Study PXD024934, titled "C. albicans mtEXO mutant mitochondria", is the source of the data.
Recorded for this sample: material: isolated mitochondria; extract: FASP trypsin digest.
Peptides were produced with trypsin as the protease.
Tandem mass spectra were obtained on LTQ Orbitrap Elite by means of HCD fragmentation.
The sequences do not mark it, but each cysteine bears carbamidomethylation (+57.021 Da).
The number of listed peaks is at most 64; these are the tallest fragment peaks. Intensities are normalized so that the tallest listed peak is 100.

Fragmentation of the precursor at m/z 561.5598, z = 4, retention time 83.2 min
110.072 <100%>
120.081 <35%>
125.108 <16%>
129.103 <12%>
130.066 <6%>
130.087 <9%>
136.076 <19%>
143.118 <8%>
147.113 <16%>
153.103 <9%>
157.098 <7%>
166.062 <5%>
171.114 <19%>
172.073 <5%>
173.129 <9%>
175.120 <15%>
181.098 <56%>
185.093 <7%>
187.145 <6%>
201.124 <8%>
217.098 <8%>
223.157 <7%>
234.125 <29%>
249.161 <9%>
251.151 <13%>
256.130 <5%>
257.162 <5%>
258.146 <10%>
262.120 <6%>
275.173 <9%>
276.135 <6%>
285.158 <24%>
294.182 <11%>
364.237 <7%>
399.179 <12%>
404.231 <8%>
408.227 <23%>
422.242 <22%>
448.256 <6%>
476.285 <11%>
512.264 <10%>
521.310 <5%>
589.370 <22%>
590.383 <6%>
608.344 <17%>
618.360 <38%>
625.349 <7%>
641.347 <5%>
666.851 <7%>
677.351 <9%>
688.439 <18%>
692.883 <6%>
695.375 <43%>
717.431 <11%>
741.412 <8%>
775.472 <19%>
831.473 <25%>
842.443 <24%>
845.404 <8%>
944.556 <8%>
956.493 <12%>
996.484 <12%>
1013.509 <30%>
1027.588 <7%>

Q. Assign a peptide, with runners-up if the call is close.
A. NFHLIHPSASINHSVLSTLR
Certainty: secure, 99%

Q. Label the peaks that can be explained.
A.
* 110.072 = imm. H
* 120.081 = imm. F
* 175.120 = y1
* 234.125 = a2
* 256.130 = int. PSA
* 262.120 = b2
* 364.237 = int. HLI
* 399.179 = b3
* 448.256 = y8-NH3^2
* 476.285 = y4
* 512.264 = b4
* 589.370 = y5
* 625.349 = b5
* 688.439 = y6
* 692.883 = y13^2
* 741.412 = y14^2
* 775.472 = y7
* 842.443 = b7-NH3